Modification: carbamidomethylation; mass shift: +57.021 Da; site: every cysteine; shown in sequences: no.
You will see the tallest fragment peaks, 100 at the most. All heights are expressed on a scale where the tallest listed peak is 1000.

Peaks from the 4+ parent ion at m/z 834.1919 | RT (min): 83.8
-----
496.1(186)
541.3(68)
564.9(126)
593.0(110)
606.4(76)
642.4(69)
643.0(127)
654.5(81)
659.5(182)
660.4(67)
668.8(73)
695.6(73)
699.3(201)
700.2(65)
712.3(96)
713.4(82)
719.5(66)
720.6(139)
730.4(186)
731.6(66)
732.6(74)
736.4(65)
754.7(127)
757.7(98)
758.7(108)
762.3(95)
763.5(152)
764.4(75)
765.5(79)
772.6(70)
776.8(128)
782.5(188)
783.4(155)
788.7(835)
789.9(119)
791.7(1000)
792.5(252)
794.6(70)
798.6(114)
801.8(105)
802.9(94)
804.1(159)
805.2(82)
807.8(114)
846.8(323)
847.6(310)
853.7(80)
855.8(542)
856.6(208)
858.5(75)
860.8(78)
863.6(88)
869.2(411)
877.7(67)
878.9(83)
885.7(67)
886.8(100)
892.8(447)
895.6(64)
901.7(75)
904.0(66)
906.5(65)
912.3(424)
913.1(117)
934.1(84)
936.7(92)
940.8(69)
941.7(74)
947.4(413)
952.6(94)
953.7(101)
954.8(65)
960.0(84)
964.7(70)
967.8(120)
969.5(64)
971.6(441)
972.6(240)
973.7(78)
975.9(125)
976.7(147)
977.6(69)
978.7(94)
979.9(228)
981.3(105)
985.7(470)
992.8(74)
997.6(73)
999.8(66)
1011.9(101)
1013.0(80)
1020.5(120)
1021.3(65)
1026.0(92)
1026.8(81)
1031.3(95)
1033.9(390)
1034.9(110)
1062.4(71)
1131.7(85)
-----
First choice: [Gln->pyro-Glu]-QGLVDYAKLPSLDQLQGQLVGGLTHLMAQTR
Confidence in the match: confident, 98%
Runners-up: n/a
Modified residues: cyclisation to pyroglutamate on the N-terminus
Molecular formula: C147H241N41O45S
Theoretical neutral mass: 3332.7551 Da
Cleavages seen: 11 of 30
Species: Mus musculus
Observed mass: 3332.738 Da
Interpreted peaks:
  606.4 y5
  719.5 y6
  791.7 y15^2
  855.8 y16^2
  912.3 y17^2
  1033.9 y19^2
  788.7 y22^3
  869.2 y24^3
  892.8 y25^3
  985.7 y27^3
  659.5 b6
  730.4 b7
  858.5 b8
  971.6 b9
  660.4 b6 iso1
  731.6 b7 iso1
  972.6 b9 iso1

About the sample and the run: The study covers Mus musculus and Rattus norvegicus. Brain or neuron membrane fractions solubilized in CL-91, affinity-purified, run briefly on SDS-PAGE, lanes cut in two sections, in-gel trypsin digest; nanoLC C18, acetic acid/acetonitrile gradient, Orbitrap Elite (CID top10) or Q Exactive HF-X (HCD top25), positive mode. The sample was digested using trypsin. MS2 resolution: low (0.5 m/z tolerance).